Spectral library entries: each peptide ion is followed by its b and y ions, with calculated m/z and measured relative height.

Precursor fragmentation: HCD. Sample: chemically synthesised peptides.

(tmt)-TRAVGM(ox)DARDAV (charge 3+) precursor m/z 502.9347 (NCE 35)
118.09 16 y1
189.12 6 y2
244.16 22 b2²⁺
279.68 6 b3²⁺
357.73 3 b5²⁺
431.24 3 b6²⁺
460.25 3 y4
488.76 62 b7²⁺
524.28 6 b8²⁺
531.29 100 y5
646.32 22 y6
850.37 6 y8

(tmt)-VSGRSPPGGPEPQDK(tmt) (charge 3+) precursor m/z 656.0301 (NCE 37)
315.20 24 b4²⁺
329.24 12 b1
358.71 47 y4²⁺
376.28 65 y1
484.28 6 b8²⁺
491.30 18 y2
512.79 12 b9²⁺
561.32 12 b10²⁺
619.36 12 y3
625.84 100 b11²⁺
629.39 6 b4
716.43 94 b5
738.39 6 b13²⁺
795.91 47 b14²⁺
819.43 24 y14²⁺
942.51 6 y6
1056.55 6 y8
1153.61 6 y9
1250.67 18 b11

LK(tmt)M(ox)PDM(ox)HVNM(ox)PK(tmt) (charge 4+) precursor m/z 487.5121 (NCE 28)
236.18 5 b2²⁺
237.17 9 y2²⁺
309.70 51 b3²⁺
367.71 3 y4²⁺
376.28 9 y1
415.74 1 b5²⁺
417.24 1 y5²⁺
443.23 17 b9³⁺
443.89 21 y9³⁺
471.35 89 b2
473.33 64 y2
485.77 3 y6²⁺
492.24 16 b10³⁺
492.90 21 y10³⁺
557.78 3 b7²⁺
559.29 11 y7²⁺
607.32 5 b8²⁺
611.99 8 y11³⁺
616.80 4 y8²⁺
618.38 8 b3
620.36 4 y3
664.34 11 b9²⁺
665.33 100 y9²⁺
734.41 5 y4
738.85 5 y10²⁺

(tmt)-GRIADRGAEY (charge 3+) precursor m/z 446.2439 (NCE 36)
182.08 93 y1
222.15 59 b2²⁺
287.19 10 b1
314.21 7 b4²⁺
371.72 100 b5²⁺
443.29 3 b2
478.29 3 b7²⁺
513.80 3 b8²⁺
578.33 3 b9²⁺
595.28 34 y5
710.31 17 y6
742.44 7 b5
781.35 38 y7
894.43 24 y8

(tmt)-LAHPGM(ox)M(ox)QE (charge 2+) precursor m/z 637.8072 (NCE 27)
276.12 2 y2
343.25 3 b1
353.22 3 b5²⁺
414.29 15 b2
423.15 6 y3
426.73 7 b6²⁺
500.25 9 b7²⁺
551.35 100 b3
564.28 21 b8²⁺
570.19 2 y4
627.21 1 y5
648.40 2 b4
705.42 6 b5
724.26 50 y6
852.46 5 b6
861.32 2 y7
999.50 2 b7

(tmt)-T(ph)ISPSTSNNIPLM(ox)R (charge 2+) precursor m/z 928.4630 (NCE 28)
175.12 31 y1
322.15 3 y2
411.18 100 b1
435.24 3 y3
524.27 20 b2
532.29 71 y4
611.30 40 b3
623.32 10 y11²⁺
645.38 10 y5
708.35 6 b4
759.42 6 y6
795.39 5 b5
873.46 8 y7
960.49 7 y8
1061.54 4 y9
1148.57 4 y10
1211.55 8 b9
1245.63 55 y11
1324.63 31 b10
1332.66 32 y12
1445.74 23 y13

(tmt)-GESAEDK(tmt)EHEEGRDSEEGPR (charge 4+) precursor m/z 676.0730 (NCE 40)
175.12 47 y1
272.17 16 y2
329.19 100 y3
416.23 19 b2
458.24 41 y4
481.25 9 b9³⁺
501.73 51 y9²⁺
503.27 15 b3
524.26 9 b10³⁺
566.25 28 y10²⁺
567.28 9 b11³⁺
574.30 18 b4
587.28 10 y5
588.32 12 b7²⁺
628.64 38 y14³⁺
638.32 7 b13³⁺
652.84 62 b8²⁺
666.98 7 y15³⁺
674.31 53 y6
699.31 35 y12²⁺
703.35 23 b5
721.37 22 b9²⁺
748.69 10 b16³⁺
762.69 11 y18³⁺
785.89 16 b10²⁺
789.34 27 y7
791.70 30 b17³⁺
810.71 16 b18³⁺
818.37 71 b6
843.06 23 b19³⁺
850.41 47 b11²⁺
942.46 7 y14²⁺

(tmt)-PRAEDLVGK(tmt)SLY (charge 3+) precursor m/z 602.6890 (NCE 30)
182.08 9 y1
242.17 3 b2²⁺
277.68 1 b3²⁺
295.17 3 y2
342.21 6 b4²⁺
399.72 100 b5²⁺
448.28 3 y6²⁺
456.26 22 b6²⁺
505.80 29 b7²⁺
534.31 4 b8²⁺
712.93 10 b9²⁺
756.45 9 b10²⁺
796.48 26 y5
798.43 7 b5
812.99 4 b11²⁺
895.55 6 y6
911.51 6 b6
1008.63 14 y7
1123.66 1 y8

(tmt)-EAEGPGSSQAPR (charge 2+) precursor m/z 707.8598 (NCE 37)
175.12 13 y1
272.17 23 y2
343.21 11 y3
359.21 56 b1
400.21 1 y8²⁺
430.25 31 b2
471.27 6 y4
558.30 10 y5
559.29 68 b3
616.31 47 b4
645.33 5 y6
702.35 5 y7
713.37 2 b5
770.39 22 b6
799.41 30 y8
856.43 100 y9
857.42 54 b7
944.45 24 b8
985.47 32 y10
1056.51 74 y11
1072.51 37 b9
1143.55 36 b10

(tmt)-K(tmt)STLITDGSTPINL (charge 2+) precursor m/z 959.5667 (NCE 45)
132.10 7 y1
246.14 29 y2
359.23 2 y3
456.28 7 y4
587.43 50 b1
609.38 100 b7²⁺
637.89 46 b8²⁺
674.46 25 b2
681.41 10 b9²⁺
775.51 48 b3
888.59 51 b4
1001.68 20 b5
1102.72 5 b6
1217.75 17 b7
1274.77 6 b8
1361.80 4 b9

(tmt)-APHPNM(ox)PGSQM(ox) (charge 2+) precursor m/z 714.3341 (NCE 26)
166.05 10 y1
294.11 7 y2
301.21 12 b1
447.23 13 b6²⁺
524.27 9 b8²⁺
535.22 79 y5
535.32 100 b3
567.78 6 b9²⁺
631.81 42 b10²⁺
746.41 23 b5
893.35 28 y8
893.45 37 b6
1047.52 10 b8
1127.46 9 y10
1134.56 8 b9

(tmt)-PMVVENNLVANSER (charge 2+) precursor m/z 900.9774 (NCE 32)
175.12 100 y1
391.19 11 y3
458.26 55 b2
505.24 9 y4
557.33 67 b3
576.27 27 y5
656.40 39 b4
675.34 11 y6
785.44 30 b5
899.49 25 b6
1013.53 29 b7
1016.51 24 y9
1126.61 24 b8
1145.55 24 y10
1225.68 16 b9
1244.62 41 y11
1296.72 12 b10
1343.69 19 y12

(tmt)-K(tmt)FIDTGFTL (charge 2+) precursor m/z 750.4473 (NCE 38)
132.10 4 y1
233.15 24 y2
481.81 100 b4²⁺
532.33 25 b5²⁺
560.84 88 b6²⁺
587.43 12 b1
634.38 50 b7²⁺
684.90 21 b8²⁺
734.50 8 b2
847.58 4 b3
962.61 16 b4
1063.66 5 b5
1120.68 14 b6
1267.75 4 b7

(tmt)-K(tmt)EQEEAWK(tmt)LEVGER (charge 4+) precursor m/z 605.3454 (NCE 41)
175.12 100 y1
294.22 11 b1²⁺
304.16 4 y2
358.74 36 b2²⁺
361.18 20 y3
422.77 24 b3²⁺
460.25 60 y4
487.29 38 b4²⁺
530.32 19 y7²⁺
551.81 65 b5²⁺
573.00 51 b8³⁺
587.33 49 b6²⁺
587.43 6 b1
589.29 25 y5
610.70 21 b9³⁺
623.36 13 y8²⁺
653.71 44 b10³⁺
658.88 18 y9²⁺
680.37 20 b7²⁺
686.73 6 b11³⁺
702.38 50 y6
705.74 9 b12³⁺
716.47 5 b2
723.40 18 y10²⁺
748.75 26 b13³⁺
787.92 12 y11²⁺
844.53 3 b3
851.95 11 y12²⁺
859.00 3 b8²⁺
916.47 12 y13²⁺
973.57 5 b4
980.06 4 b10²⁺
1059.64 7 y7
1102.61 12 b5
1173.65 11 b6
1245.72 3 y8
1316.75 5 y9
1359.73 6 b7